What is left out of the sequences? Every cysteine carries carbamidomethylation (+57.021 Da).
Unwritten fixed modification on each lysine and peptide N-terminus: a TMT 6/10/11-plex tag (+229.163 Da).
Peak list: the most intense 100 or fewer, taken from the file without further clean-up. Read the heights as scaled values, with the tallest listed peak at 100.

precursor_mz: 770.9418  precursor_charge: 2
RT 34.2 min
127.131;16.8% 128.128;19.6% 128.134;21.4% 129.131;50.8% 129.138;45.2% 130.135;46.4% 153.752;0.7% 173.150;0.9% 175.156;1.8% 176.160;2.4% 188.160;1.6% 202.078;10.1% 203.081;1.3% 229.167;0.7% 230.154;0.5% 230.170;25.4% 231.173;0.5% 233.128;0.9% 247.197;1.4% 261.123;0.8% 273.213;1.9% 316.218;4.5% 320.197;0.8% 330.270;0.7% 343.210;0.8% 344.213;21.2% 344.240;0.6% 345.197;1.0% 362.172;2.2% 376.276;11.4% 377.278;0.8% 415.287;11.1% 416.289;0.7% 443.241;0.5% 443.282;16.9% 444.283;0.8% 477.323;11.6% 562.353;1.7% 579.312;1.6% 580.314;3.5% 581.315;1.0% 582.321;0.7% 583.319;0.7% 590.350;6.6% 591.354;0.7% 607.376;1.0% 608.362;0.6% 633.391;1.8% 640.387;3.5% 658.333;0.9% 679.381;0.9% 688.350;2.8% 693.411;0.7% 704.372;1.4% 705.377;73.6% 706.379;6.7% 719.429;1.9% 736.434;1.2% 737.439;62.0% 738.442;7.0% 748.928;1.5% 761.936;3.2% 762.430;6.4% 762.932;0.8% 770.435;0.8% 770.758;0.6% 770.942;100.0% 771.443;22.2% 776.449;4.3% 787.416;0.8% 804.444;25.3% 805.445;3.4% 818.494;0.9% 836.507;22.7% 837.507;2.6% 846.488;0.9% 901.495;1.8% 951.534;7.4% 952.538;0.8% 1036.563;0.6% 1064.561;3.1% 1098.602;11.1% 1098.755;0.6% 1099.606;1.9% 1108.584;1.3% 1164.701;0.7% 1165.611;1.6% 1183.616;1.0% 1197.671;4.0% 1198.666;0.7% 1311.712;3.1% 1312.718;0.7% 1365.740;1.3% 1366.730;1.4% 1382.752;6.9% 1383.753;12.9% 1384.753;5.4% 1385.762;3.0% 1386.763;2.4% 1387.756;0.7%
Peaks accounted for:
376.276,y1
477.323,y2
640.387,y3
737.439,y4
836.507,y5
951.534,y6
1098.602,y7
1197.671,y8
344.213,b1
443.282,b2
590.350,b3
705.377,b4
804.444,b5
901.495,b6
1064.561,b7
1165.611,b8
719.429,y4-H2O
818.494,y5-H2O
688.350,b4-NH3
787.416,b5-NH3
316.218,a1
415.287,a2
562.353,a3
776.449,a5
1036.563,a7
761.936,precursor-H2O^2
762.430,precursor-NH3^2
770.942,precursor^2
233.128,internal PY-CO
261.123,internal PY
362.172,internal VFD
230.170,intact tag
127.131,tag reporter
128.128,tag reporter
128.134,tag reporter
129.131,tag reporter
129.138,tag reporter
130.135,tag reporter
231.173,intact tag isotope
377.278,y1 isotope
416.289,a2 isotope
444.283,b2 isotope
591.354,b3 isotope
706.379,b4 isotope
738.442,y4 isotope
762.932,precursor-NH3^2 isotope
771.443,precursor^2 isotope
805.445,b5 isotope
837.507,y5 isotope
952.538,y6 isotope
1099.606,y7 isotope
1198.666,y8 isotope
Likeliest peptide: NVFDVPYTK
Certainty: very strong, 99%
Modified residues: only the fixed ones
Molecular formula: C67[13C]8H115N13[15N]2O19
Precursor error: -0.8 ppm
Bond coverage: 8 of 8

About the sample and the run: Taxon: Chryseobacterium sp. P567. Sample conditions: strain: WX1; material: cells; time: 24 h; medium: doxycycline degradation medium. Protease used: trypsin. The instrument in this experiment was Orbitrap Exploris 480; ions were fragmented by HCD.